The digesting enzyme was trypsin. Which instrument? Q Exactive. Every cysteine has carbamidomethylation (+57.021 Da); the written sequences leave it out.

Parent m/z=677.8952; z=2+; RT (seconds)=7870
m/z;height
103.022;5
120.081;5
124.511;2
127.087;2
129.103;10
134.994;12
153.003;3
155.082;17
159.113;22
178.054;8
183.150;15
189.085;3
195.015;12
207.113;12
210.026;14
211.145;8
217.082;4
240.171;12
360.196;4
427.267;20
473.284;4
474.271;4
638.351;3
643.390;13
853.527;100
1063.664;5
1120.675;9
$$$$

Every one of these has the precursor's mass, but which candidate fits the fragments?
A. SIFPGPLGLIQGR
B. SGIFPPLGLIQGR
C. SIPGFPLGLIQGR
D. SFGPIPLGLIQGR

Option D, SFGPIPLGLIQGR. Matches (b and y ions) = 5 for A, 5 for B, 5 for C and 7 for D.

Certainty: 99%
Labelled peaks: 120.08 (imm. F), 127.09 (int GP-28), 155.08 (int GP), 183.15 (int PI-28), 207.11 (a_2), 211.15 (int PI), 360.20 (y_3), 427.27 (y_8^2), 473.28 (y_4), 643.39 (y_6), 853.53 (y_8), 1063.66 (y_10), 1120.68 (y_11)